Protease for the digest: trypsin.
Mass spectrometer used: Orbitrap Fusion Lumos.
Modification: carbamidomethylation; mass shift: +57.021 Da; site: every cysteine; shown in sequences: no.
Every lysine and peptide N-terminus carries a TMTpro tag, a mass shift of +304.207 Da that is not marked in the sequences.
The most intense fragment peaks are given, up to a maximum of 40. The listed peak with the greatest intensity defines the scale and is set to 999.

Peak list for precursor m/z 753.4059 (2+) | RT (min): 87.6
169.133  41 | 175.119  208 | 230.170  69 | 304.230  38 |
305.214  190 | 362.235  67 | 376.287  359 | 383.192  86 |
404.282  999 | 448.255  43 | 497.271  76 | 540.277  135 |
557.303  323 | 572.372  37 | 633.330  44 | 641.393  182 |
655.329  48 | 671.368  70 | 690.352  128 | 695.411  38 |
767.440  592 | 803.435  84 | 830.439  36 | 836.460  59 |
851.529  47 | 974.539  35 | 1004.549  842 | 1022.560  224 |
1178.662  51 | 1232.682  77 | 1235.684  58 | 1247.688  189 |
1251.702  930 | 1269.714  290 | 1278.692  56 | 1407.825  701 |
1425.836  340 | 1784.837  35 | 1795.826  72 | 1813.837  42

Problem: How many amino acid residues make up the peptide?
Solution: It contains 11 residues.

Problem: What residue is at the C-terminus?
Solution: Arginine (R).

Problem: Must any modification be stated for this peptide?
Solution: Yes. Modification(s): phosphorylation on S4.

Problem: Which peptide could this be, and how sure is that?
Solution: VPAS(ph)PLPGLDR - very strong, 99%

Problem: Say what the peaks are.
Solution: 404.282 (b1), 1004.549 (y10-98), 767.440 (y7), 376.287 (a1), 557.303 (y5), 175.119 (y1), 305.214 (cleaved tag), 641.393 (b4-98), 540.277 (y5-17), 383.192 (int(PGLD)), 836.460 (y8-98), 851.529 (b6-98), 572.372 (b3)

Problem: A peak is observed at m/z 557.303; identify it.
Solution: It is y5 at m/z 557.303: the last 5 residues (PGLDR), charge 1+.

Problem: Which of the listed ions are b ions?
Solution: b1 and b3.

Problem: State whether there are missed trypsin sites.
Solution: No, none.

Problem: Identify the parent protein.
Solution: Serine/threonine-protein kinase MARK2 (Mark2, Q05512), residues 450 to 460.